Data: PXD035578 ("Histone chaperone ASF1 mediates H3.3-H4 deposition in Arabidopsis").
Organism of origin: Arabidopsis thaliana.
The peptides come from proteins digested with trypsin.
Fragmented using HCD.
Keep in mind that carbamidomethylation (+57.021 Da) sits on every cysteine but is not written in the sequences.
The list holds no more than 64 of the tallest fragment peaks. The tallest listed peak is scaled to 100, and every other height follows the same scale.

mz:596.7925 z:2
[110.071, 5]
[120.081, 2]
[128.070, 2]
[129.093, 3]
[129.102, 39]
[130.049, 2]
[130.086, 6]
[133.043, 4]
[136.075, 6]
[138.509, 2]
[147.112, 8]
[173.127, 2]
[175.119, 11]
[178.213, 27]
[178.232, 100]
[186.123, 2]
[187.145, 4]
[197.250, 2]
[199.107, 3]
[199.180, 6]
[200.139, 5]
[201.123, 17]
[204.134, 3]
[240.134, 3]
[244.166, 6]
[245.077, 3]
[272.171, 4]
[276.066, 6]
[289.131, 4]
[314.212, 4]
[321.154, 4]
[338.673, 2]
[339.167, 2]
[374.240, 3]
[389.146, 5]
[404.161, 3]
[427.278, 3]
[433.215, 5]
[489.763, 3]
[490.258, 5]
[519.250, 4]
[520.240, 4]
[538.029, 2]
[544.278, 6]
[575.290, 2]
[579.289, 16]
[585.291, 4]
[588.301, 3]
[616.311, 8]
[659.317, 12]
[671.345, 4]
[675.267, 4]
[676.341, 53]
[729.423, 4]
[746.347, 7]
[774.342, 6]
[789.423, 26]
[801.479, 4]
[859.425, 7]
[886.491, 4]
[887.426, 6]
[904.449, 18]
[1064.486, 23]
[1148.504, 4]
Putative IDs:
1) KCDLPPGSYR, confident
PTMs: only the fixed ones
Theoretical neutral mass: 1191.5706 Da
Precursor neutral mass: 1191.570 Da
Assignments: 175.119 is y1 +R | 579.289 is y5 | 676.341 is y6 +P | 338.673 is y6^2+ | 789.423 is y7 +L | 904.449 is y8 +D | 1064.486 is y9 +C | 289.131 is b2 +KC | 404.161 is b3 +D | 321.154 is y2-NH3 | 659.317 is y6-NH3 | 887.426 is y8-NH3 | 339.167 is int(PPGS) | 389.146 is int(CDL) | 133.043 is imm. C(cam) | 136.075 is imm. Y